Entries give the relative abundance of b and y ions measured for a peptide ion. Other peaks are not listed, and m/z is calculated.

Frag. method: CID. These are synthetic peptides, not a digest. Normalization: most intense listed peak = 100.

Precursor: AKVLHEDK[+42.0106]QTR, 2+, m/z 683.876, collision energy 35
200.14 1 b2
276.17 2 y2
299.21 10 b3
404.23 5 y3
412.29 15 b4
478.23 31 y7^2
534.78 18 y8^2
549.35 28 b5
574.33 56 y4
584.31 48 y9^2
648.36 11 y10^2
678.39 6 b6
689.36 14 y5
793.42 29 b7
818.40 61 y6
955.46 100 y7
963.53 4 b8
1068.54 53 y8
1091.58 6 b9
1167.61 12 y9
1192.63 4 b10

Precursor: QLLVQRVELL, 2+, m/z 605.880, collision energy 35
242.15 17 b2
245.19 33 y2
355.23 22 b3
374.23 11 y3
419.27 11 b7^2
428.77 6 y7^2
454.30 11 b4
473.30 6 y4
483.79 39 b8^2
485.31 6 y8^2
540.33 100 b9^2
582.36 17 b5
629.40 33 y5
738.46 6 b6
757.46 67 y6
837.53 22 b7
856.53 44 y7
966.57 44 b8
969.61 39 y8

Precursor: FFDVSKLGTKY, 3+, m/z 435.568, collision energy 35
182.08 2 y1
291.17 2 y5^2
295.14 10 b2
398.73 3 y7^2
410.17 3 b3
411.22 1 y3
448.27 9 y8^2
468.25 4 y4
505.78 100 y9^2
562.31 1 b10^2
579.31 29 y10^2
581.33 2 y5
796.46 2 y7

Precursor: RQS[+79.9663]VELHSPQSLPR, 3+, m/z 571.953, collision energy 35
175.12 2 y1
226.59 3 b3^2
272.17 6 y2
285.17 10 b2
340.64 4 b5^2
349.20 20 y6^2
385.26 4 y3
392.72 13 y7^2
452.17 17 b3
461.25 15 y8^2
465.71 28 b7^2
472.29 16 y4
509.23 57 b8^2
517.79 35 y9^2
551.23 7 b4
557.76 3 b9^2
582.31 28 y10^2
600.35 9 y5
621.78 3 b10^2
631.85 17 y11^2
665.30 2 b11^2
680.28 30 b5
697.40 100 y6
715.35 5 y12^2
721.84 3 b12^2
770.37 2 b13^2
779.37 1 y13^2
784.43 48 y7
793.36 16 b6
921.49 5 y8
930.42 5 b7
1017.45 1 b8

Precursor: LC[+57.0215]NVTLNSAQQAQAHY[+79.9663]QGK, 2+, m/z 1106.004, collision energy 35
332.19 4 y3
388.16 5 b3
487.23 9 b4
555.74 2 y9^2
575.22 34 y4
588.28 8 b5
655.29 8 y11^2
698.80 8 y12^2
701.37 23 b6
712.28 41 y5
755.83 5 y13^2
783.32 65 y6
812.37 10 y14^2
815.41 9 b7
818.90 6 b15^2
862.89 42 y15^2
902.44 20 b8
911.38 8 y7
912.43 13 y16^2
940.41 5 b16^2
969.45 47 y17^2
973.48 14 b9
982.41 71 y8
1004.44 11 b17^2
1032.95 21 b18^2
1049.46 15 y18^2
1110.47 2 y9
1229.59 15 b11
1238.53 1 y10
1300.63 20 b12
1309.57 46 y11
1396.60 81 y12
1428.69 14 b13
1499.73 20 b14
1510.64 100 y13
1623.73 40 y14
1636.79 28 b15
1724.78 39 y15
1823.84 1 y16
1879.82 19 b16
1937.89 2 y17

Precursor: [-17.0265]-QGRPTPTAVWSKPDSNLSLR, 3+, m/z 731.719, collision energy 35
325.16 1 b3
375.24 1 y3
402.71 2 y7^2
446.24 1 b9^2
451.24 5 y8^2
488.32 1 y4
515.29 4 y9^2
523.26 2 b5
539.28 3 b10^2
558.80 3 y10^2
582.79 2 b11^2
602.36 1 y5
651.84 7 y11^2
689.39 17 y6
695.37 2 b13^2
701.38 2 y12^2
721.36 2 b7
752.88 5 b14^2
792.40 11 b8
804.42 4 y7
835.95 4 y15^2
891.47 35 b9
901.47 100 y8
935.00 3 y17^2
1013.05 1 y18^2
1029.57 6 y9
1077.55 18 b10
1116.60 8 y10
1164.58 18 b11
1292.67 3 b12
1302.68 3 y11